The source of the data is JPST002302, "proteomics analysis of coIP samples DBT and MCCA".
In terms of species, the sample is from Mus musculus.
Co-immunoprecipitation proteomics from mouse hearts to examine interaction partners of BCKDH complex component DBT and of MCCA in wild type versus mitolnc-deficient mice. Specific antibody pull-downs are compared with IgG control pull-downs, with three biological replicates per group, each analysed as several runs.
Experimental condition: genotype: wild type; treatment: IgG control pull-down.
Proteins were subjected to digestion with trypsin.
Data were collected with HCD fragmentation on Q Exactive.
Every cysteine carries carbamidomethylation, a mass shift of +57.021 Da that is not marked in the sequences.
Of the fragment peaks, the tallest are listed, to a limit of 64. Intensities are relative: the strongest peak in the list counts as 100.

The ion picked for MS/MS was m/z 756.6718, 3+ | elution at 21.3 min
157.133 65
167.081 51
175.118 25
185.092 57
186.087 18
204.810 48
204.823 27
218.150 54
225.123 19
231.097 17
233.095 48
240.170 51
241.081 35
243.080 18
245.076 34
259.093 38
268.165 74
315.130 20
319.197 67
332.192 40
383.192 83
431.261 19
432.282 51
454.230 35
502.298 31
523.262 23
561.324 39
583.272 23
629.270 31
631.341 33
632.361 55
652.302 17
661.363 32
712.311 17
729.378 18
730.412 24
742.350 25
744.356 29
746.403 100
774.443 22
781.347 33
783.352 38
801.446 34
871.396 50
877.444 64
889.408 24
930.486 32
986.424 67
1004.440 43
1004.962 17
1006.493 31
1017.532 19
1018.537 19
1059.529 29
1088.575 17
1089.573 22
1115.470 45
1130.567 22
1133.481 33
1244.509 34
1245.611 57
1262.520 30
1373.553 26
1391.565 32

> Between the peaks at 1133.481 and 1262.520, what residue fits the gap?
A residue mass of 129.043, that of glutamate (E), matches the observed gap of 129.039.

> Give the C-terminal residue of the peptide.
K (lysine).

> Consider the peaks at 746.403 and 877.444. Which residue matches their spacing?
Between the peaks lies a gap of 131.041, matching methionine (M), for which the residue mass is 131.040.

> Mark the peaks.
186.087 [int NA] | 218.150 [y2] | 231.097 [int TE] | 233.095 [a2] | 241.081 [int EE-H2O] | 243.080 [b2-H2O] | 245.076 [int ED] | 259.093 [int EE] | 315.130 [int NAE] | 319.197 [y3] | 432.282 [y4] | 561.324 [y5] | 629.270 [b5-H2O] | 632.361 [y6] | 729.378 [y7-NH3] | 742.350 [b6-H2O] | 746.403 [y7] | 871.396 [b7-H2O] | 877.444 [y8] | 889.408 [b7] | 986.424 [b8-H2O] | 1004.440 [b8] | 1006.493 [y9] | 1115.470 [b9-H2O] | 1133.481 [b9] | 1244.509 [b10-H2O] | 1262.520 [b10] | 1373.553 [b11-H2O] | 1391.565 [b11]

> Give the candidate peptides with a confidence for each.
1. EMTERLEDEEEMNAELTAK, 99%